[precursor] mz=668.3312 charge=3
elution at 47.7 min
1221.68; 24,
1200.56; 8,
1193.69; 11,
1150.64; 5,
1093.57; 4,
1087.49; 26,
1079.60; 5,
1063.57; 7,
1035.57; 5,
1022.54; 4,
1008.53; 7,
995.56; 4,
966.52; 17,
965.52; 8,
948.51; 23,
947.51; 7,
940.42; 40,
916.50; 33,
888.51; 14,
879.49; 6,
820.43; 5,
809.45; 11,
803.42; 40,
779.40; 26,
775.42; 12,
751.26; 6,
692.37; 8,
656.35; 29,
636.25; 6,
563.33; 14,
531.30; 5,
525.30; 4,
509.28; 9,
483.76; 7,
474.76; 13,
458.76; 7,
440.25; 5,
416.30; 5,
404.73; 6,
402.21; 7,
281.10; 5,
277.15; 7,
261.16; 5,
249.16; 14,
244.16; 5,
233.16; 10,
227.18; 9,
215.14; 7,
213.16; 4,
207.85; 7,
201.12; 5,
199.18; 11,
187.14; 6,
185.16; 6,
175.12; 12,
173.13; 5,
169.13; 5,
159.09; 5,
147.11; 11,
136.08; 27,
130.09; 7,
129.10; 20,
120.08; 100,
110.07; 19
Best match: unidentified
Neutral mass: 2001.972 Da

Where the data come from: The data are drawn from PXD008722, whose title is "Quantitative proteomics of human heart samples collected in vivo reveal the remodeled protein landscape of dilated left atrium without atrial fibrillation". Taxon: Homo sapiens. Tissue homogenized, TCA precipitated, reduced/alkylated, Lys-C/trypsin in-solution digest, C18 SepPak desalting, high-pH reversed-phase prefractionation into 12 fractions; nano-LC C18 1 h gradient, Q Exactive HF, positive ESI, data-dependent Top12 HCD. Experimental condition: material: right atrium biopsy; clinical group: mitral valve regurgitation; fraction: 6. Peptides were produced with trypsin as the protease. Fragmentation type: HCD.